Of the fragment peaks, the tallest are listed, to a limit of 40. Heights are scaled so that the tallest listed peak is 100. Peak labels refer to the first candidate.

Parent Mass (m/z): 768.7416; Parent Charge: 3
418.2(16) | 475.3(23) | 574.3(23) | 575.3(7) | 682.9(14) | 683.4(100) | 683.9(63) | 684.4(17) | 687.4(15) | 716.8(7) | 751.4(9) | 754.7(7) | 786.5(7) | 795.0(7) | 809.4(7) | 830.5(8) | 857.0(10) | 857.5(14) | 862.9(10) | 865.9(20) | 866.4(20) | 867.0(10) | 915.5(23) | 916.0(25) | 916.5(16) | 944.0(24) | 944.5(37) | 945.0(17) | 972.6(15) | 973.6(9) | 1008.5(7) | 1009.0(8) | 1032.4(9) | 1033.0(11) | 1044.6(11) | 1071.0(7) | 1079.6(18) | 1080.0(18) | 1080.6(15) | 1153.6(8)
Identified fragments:
- 418.2: y4
- 475.3: y5 +G
- 574.3: y6 +V
- 687.4: y7 +L
- 786.5: y8 +V
- 915.5: y9 +E
- 972.6: y10 +G
- 865.9: b16^2+
- 944.0: b18^2+ +VG
- 1008.5: b19^2+ +E
- 1079.6: b21^2+ +AA
- 857.0: b16-H2O^2+
- 575.3: y6 M+1
Assignment: RTTPSIVAFTEEGEVLVGEAAK
Confidence: probable
Chemical formula: C101H166N26O35
Calculated mass: 2303.2009 Da
Precursor error: +0.9 ppm
Intensity explained: 30%
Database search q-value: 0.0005
Source protein: Chaperone protein DnaK (dnaK, A0A1E7YMD0)
Protein positions: 34-55
Observed mass: 2303.203 Da
Order not shown by the fragments: R1-E12

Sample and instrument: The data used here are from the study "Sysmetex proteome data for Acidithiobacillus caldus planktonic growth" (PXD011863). Species of origin: Acidithiobacillus caldus. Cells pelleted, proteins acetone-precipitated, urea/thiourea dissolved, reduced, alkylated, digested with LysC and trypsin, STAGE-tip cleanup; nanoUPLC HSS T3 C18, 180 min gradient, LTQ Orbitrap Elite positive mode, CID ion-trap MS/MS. Proteolytic enzyme: trypsin. Tandem mass spectra were obtained on LTQ Orbitrap Elite. Fragment tolerance: 0.5 m/z.